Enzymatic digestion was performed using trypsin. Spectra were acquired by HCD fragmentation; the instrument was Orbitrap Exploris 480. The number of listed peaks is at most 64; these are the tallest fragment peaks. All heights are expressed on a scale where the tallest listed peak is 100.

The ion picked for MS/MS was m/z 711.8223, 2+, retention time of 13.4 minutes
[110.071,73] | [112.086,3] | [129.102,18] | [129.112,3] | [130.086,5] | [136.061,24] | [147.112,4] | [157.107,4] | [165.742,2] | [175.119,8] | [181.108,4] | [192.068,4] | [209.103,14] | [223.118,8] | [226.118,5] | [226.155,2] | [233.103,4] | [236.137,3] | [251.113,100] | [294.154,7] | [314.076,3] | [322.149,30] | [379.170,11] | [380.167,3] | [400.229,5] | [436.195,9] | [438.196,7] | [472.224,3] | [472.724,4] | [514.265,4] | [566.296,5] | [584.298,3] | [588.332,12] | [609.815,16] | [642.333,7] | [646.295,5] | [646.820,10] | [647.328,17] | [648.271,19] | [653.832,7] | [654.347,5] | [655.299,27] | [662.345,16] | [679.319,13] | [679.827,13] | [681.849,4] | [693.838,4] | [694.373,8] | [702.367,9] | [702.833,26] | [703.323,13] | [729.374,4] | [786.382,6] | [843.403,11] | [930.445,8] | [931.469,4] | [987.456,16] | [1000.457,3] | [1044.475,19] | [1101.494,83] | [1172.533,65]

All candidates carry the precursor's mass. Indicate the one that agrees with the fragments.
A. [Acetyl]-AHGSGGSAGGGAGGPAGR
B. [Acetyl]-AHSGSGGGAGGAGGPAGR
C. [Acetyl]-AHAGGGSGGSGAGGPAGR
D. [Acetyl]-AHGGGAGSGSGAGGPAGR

It's C: [Acetyl]-AHAGGGSGGSGAGGPAGR. Matched b and y ions stand at 7 for A, 7 for B, 16 for C and 10 for D.

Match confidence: confident
Fragment ions: Imm-H at 110.071; Imm-R-NH3 at 112.086; Imm-R at 129.112; y1-H2O at 157.107; y1 at 175.119; int. HA-CO at 181.108; int. HA at 209.103; a2 at 223.118; int. GPA at 226.118; b2-H2O at 233.103; b2 at 251.113; a3 at 294.154; b3 at 322.149; b4 at 379.170; y4 at 400.229; b5 at 436.195; y6 at 514.265; y8 at 642.333; y17-H2O(2+) at 646.295; y17(2+) at 655.299; y10 at 786.382; y11 at 843.403; y12 at 930.445; y13 at 987.456; y14 at 1044.475; y15 at 1101.494; y16 at 1172.533